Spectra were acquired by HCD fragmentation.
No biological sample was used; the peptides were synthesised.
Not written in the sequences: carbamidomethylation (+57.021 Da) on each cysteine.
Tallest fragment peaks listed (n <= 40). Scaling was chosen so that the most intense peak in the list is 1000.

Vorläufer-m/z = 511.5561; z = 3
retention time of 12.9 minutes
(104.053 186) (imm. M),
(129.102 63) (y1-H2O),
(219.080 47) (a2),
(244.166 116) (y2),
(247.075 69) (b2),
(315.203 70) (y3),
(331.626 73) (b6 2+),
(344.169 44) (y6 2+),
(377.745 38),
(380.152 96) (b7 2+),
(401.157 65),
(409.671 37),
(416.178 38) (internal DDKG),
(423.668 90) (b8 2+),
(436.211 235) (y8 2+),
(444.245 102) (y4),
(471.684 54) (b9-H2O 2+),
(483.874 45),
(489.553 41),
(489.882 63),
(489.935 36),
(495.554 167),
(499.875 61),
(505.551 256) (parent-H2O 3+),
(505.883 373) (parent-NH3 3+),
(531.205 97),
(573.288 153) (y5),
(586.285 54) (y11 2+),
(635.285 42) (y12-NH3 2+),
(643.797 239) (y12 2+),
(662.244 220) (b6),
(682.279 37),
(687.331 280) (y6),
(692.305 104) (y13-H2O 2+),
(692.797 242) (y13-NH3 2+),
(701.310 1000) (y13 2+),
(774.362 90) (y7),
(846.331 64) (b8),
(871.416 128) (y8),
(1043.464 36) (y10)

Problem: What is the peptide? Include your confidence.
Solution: MDDKGDPSNEEAPK
Probability: 99%

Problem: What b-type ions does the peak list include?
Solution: b2, b6, b7 and b8.

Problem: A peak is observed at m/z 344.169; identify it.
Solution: m/z: 344.169 | Ion: y6 2+ | Description: the last 6 residues (NEEAPK), charge 2+

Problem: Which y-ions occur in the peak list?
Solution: y2, y3, y4, y5, y6, y7, y8, y10, y11, y12 and y13.